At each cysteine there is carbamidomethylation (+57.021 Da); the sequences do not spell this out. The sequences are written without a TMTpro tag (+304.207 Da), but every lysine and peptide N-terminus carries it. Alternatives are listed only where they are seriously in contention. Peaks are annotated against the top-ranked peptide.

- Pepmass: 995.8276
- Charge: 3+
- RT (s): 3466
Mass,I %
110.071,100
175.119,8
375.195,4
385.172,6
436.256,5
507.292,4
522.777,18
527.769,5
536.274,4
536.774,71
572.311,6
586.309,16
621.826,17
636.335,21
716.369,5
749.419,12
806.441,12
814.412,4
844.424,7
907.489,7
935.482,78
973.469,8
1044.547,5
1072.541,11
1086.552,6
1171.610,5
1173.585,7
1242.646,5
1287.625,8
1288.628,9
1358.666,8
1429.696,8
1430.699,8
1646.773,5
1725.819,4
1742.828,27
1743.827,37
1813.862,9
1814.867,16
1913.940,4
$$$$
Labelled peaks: 175.119 (y1 +R) | 375.195 (y3 +AE) | 716.369 (y7) | 844.424 (y8 +Q) | 973.469 (y9 +E) | 1086.552 (y10 +L) | 1173.585 (y11 +S) | 1287.625 (y12 +N) | 1358.666 (y13 +A) | 1429.696 (y14 +A) | 1742.828 (y17 +PSE) | 1813.862 (y18 +A) | 436.256 (b1 +M) | 507.292 (b2 +A) | 636.335 (b3 +E) | 749.419 (b4 +I) | 806.441 (b5 +G) | 935.482 (b6 +E) | 1072.541 (b7 +H) | 536.774 (b7++) | 1171.610 (b8 +V) | 586.309 (b8++) | 1242.646 (b9 +A) | 621.826 (b9++) | 527.769 (b7-H2O++) | 907.489 (a6) | 1044.547 (a7) | 385.172 (APSE internal) | 110.071 (H immonium) | 1288.628 (y12 M+1) | 1430.699 (y14 M+1) | 1743.827 (y17 M+1) | 1814.867 (y18 M+1)
Best hit: MAEIGEHVAPSEAANSLEQAQAAAER with an M+1 precursor [0.85]
PTMs: only the fixed ones | Calculated mass: 2983.4630 Da | Explained intensity: 92% | Source protein: Multifunctional protein CAD (CAD, P27708) | Location: 522-547 | Observed mass: 2984.461 Da (M+1 peak) | Residues the ladder does not order: P10-E12, A20-A23, A24-E25

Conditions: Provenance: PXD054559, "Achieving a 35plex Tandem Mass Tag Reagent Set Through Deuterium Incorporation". Source organism: Homo sapiens. Experimental condition: material: cells. Protein digestion was performed with trypsin. These are HCD spectra.